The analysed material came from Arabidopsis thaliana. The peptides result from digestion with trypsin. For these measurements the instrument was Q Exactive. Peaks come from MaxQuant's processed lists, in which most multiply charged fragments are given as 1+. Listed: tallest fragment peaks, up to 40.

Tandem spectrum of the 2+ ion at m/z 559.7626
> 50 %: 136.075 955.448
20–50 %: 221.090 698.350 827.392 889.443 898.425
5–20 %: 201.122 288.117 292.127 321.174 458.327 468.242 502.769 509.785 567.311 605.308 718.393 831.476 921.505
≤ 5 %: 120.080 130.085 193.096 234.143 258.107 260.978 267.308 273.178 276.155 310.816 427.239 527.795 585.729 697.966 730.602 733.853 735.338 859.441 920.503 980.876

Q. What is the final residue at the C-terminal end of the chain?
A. It is lysine (K).

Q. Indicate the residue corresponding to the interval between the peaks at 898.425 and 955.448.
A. Taking the difference yields 57.023, in agreement with glycine (G), residue mass 57.021.

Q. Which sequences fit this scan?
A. YGAEMVFSSK
ID confidence: near certain, 99%

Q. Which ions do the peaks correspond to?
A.
ion	m/z
immonium F	120.08
y1-NH3+	130.09
immonium Y	136.08
a2+	193.10
b2+	221.09
y2+	234.14
internal GAE	258.11
b3+	292.13
y3+	321.17
y4+	468.24
y5+	567.31
y6+	698.35
y7+	827.39
y8+	898.43
y9+	955.45

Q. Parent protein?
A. ISWI chromatin-remodeling complex ATPase CHR17 (CHR17, F4JY24), residues 666 to 675 (not unique: other genes encoding it, 6).

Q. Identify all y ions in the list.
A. y2, y3, y4, y5, y6, y7, y8 and y9.

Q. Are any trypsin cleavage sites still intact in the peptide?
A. Missed cleavages: none.